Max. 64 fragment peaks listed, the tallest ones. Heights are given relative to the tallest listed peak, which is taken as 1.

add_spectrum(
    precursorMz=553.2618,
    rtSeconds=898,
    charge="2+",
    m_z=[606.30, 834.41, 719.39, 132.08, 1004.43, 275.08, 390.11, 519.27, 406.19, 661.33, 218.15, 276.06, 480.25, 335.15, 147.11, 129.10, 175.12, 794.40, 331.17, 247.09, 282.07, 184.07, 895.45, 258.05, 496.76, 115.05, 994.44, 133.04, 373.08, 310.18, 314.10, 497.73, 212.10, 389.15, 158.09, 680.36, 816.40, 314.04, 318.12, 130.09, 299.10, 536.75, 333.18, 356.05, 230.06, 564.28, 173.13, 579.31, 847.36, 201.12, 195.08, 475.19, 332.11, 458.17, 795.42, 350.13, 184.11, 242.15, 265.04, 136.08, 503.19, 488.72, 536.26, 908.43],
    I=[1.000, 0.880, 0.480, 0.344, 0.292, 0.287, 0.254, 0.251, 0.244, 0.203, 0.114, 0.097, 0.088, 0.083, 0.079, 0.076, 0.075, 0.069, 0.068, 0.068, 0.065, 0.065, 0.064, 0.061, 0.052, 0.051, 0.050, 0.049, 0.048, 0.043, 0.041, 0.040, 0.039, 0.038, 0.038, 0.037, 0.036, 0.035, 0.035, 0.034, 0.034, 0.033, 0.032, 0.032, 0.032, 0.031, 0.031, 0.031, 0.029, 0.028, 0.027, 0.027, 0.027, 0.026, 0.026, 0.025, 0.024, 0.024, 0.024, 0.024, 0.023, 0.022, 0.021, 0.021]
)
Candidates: {"EDSLPPEYR": "probable, 90%"}
Modified residues: none | Intensity explained: 8% | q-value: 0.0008 | Residues whose order the peaks leave open: E1-S3, P6-Y8
Peak assignments:
ion	m/z
y1	175.12
y4	564.28
y5	661.33
y5²⁺	331.17
b3	332.11
y1-NH3	158.09
b3-H2O	314.10
imm(Y)	136.08

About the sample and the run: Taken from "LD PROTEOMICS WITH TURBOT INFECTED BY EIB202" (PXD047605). Material from Scophthalmus maximus was analysed. Digested with trypsin. Data were collected with HCD fragmentation on Q Exactive HF.